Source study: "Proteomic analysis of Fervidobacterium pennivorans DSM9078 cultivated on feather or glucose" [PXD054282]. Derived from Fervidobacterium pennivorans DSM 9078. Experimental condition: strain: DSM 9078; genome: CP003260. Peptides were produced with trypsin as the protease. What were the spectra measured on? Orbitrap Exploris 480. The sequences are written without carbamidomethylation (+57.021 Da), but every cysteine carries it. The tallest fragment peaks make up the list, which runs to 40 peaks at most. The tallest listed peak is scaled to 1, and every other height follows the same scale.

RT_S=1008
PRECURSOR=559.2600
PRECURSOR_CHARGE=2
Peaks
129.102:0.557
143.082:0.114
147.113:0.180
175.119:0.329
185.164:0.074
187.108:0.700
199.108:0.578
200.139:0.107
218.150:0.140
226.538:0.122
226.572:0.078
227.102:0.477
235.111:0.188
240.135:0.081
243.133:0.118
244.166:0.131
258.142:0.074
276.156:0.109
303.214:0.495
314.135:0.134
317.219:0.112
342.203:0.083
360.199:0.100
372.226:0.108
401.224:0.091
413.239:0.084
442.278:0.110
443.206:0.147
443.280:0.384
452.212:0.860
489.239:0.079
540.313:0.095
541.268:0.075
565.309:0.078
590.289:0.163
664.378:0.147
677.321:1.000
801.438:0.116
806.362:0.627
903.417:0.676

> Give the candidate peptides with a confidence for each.
DVPESTEANR
Est. probability: 0.99

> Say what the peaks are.
175.119: y1, 187.108: a2, 199.108: int(PE-CO), 227.102: int(PE), 314.135: int(PES), 360.199: y3, 443.206: y8-H2O 2+, 452.212: y8 2+, 489.239: y4, 590.289: y5, 677.321: y6, 806.362: y7, 903.417: y8

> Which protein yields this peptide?
Uridine kinase (Ferpe_0373, H9UAH0), residues 514 to 523.

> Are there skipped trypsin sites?
None were missed.

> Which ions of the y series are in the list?
y1, y3, y4, y5, y6, y7 and y8.